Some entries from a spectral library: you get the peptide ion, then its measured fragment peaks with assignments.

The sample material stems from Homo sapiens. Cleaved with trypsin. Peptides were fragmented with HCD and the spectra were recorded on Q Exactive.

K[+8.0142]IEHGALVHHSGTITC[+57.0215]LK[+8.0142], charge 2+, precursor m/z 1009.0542
110.071; 56 H immonium / 129.102; 23 / 137.116; 72 y1-H2O / 155.127; 29 y1 / 195.088; 9 internal HG / 227.154; 9
246.128; 9 / 262.087; 10 internal TC[+57.0215] / 267.109; 25 internal EH / 268.211; 17 y2 / 355.209; 9 / 361.233; 10 b3-H2O
377.156; 10 / 379.247; 11 b3 / 409.192; 10 / 428.241; 65 y3 / 466.211; 9 / 488.309; 21 a4
508.249; 16 / 516.302; 67 b4 / 529.289; 83 y4 / 573.325; 10 b5 / 607.320; 10 / 642.378; 21 y5
644.359; 25 b6 / 679.365; 22 b13-H2O(2+) / 729.451; 17 a7 / 757.441; 53 b7 / 786.428; 10 b15-H2O(2+) / 786.931; 24 b15-NH3(2+)
795.432; 9 b15(2+) / 800.446; 20 y7 / 819.934; 53 y15(2+) / 828.524; 18 / 829.947; 17 / 831.493; 9
856.514; 66 b8 / 866.441; 9 b16-H2O(2+) / 866.947; 25 b16-NH3(2+) / 875.446; 50 b16(2+) / 884.465; 55 y16(2+) / 884.945; 29
886.481; 9 / 887.477; 67 y8 / 889.140; 11 / 895.719; 15 / 910.480; 18 / 917.999; 19
922.986; 9 b17-H2O(2+) / 931.991; 39 b17(2+) / 940.996; 29 y17(2+) / 993.572; 47 b9 / 1000.046; 61 precursor-H2O(2+) / 1006.515; 9 y9-H2O
1024.531; 75 y9 / 1102.637; 9 a10 / 1130.637; 40 b10 / 1131.626; 18 / 1161.590; 100 y10 / 1260.654; 34 y11
1373.735; 28 y12 / 1444.772; 19 y13 / 1501.812; 40 y14 / 1502.797; 26
Probability: 0.99

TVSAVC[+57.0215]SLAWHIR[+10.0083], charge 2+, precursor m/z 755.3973
101.071; 20 / 110.072; 10 H immonium / 112.112; 9 / 120.081; 13 / 129.102; 19 / 130.086; 8
133.043; 12 C(cam) immonium / 136.076; 9 / 137.116; 11 / 159.077; 17 internal SA / 169.133; 22 / 171.112; 8 internal AV
173.128; 100 a2 / 175.090; 10 / 175.120; 8 / 181.097; 8 / 185.092; 8 / 185.127; 23 y1
197.128; 10 / 199.108; 16 / 201.123; 51 b2 / 203.085; 26 / 216.098; 12 / 217.082; 9
225.196; 9 / 227.102; 30 / 240.133; 8 internal VSA-H2O / 242.149; 8 / 258.145; 9 internal VSA / 270.144; 19 b3-H2O
288.155; 12 b3 / 298.211; 11 y2 / 307.142; 11 / 310.140; 8 / 316.168; 22 / 328.148; 8
340.188; 9 / 341.182; 37 b4-H2O / 359.194; 11 b4 / 417.246; 8 / 435.269; 20 y3 / 440.246; 8 b5-H2O
460.251; 29 / 468.242; 8 / 510.254; 14 / 511.232; 12 / 528.264; 10 / 621.350; 21 y4
624.315; 12 / 627.334; 16 / 676.323; 13 / 692.385; 21 y5 / 745.340; 10 / 777.371; 33
805.469; 12 y6 / 810.410; 8 / 878.456; 8 / 892.505; 29 y7 / 896.471; 8 / 973.494; 26
1052.531; 69 y8 / 1151.599; 23 y9 / 1222.636; 9 y10 / 1309.669; 32 y11
Probability: 0.99